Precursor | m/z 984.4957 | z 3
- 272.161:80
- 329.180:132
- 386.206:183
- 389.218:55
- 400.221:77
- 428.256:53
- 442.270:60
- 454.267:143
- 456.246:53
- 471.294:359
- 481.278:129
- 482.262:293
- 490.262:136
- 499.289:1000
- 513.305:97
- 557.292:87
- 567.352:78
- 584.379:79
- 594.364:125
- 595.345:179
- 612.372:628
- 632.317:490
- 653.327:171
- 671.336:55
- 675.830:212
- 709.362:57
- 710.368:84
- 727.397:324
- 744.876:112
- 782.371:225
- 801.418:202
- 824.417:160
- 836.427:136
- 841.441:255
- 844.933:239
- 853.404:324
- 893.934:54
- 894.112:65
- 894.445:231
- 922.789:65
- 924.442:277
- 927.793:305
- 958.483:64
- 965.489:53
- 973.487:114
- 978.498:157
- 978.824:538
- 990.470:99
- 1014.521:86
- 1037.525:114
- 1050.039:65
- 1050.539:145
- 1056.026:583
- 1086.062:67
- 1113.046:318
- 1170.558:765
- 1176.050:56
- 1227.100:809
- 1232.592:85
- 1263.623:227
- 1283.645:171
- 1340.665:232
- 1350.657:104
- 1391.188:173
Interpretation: AIANLIDS[+27.9949]PNIEHALNAEIAAEYTQNK (doubtful); or [+27.9949]-AIANLIDSPNIEHALNAEIAAEYTQNK (doubtful)
Too few site-determining ions to place the modification firmly.
Precursor neutral mass: 2950.465 Da
Fragment ions (best match): 389.218 -> y3, 490.262 -> y4, 653.327 -> y5, 782.371 -> y6, 853.404 -> y7, 924.442 -> y8, 1037.525 -> b10, 1014.521 -> b19++, 1050.039 -> b20++, 978.498 -> precursor-H2O+++, 978.824 -> precursor-NH3+++, 1050.539 -> b20++ isotope

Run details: The material is from Adineta vaga. Sample details: material: whole animal soluble protein extract. Protein digestion was performed with trypsin. The mass spectrometer was timsTOF Pro.